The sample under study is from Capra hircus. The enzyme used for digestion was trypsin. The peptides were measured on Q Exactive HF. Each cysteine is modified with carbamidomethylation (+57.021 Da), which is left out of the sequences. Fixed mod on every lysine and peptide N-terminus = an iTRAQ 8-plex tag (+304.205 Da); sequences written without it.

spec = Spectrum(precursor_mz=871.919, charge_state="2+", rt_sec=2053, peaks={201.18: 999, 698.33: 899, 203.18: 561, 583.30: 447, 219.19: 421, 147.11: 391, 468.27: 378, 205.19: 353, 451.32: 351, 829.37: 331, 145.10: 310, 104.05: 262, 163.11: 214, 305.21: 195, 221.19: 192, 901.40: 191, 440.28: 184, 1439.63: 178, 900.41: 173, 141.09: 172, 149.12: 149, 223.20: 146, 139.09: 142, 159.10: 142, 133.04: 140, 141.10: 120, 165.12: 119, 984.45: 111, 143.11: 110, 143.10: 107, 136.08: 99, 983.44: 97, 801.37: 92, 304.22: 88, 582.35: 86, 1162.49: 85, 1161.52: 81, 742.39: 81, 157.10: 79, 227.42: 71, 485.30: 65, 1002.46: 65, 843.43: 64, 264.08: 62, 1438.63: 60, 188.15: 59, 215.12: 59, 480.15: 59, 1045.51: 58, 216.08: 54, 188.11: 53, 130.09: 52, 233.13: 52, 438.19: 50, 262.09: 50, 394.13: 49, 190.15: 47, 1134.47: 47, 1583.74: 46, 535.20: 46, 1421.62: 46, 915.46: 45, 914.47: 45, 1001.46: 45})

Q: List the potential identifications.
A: YDDMATCMK
P(correct): 99%

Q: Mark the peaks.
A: [(698.33, "b3"), (583.30, "b2"), (468.27, "b1"), (451.32, "y1"), (829.37, "b4"), (104.05, "imm. M"), (305.21, "cleaved tag"), (901.40, "b5 13C"), (440.28, "a1"), (900.41, "b5"), (133.04, "imm. C(cam)"), (984.45, "b6-H2O 13C"), (136.08, "imm. Y"), (983.44, "b6-H2O"), (801.37, "a4"), (582.35, "y2"), (742.39, "y3"), (843.43, "y4"), (1045.51, "y6"), (915.46, "y5 13C"), (914.47, "y5"), (1001.46, "b6")]

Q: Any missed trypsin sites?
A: None present.

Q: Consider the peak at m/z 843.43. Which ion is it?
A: m/z 843.43: y4, the last 4 residues (TCMK), charge 1+.

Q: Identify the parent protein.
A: 14-3-3 protein theta (YWHAQ, A0A452ECX7), residues 19 to 27.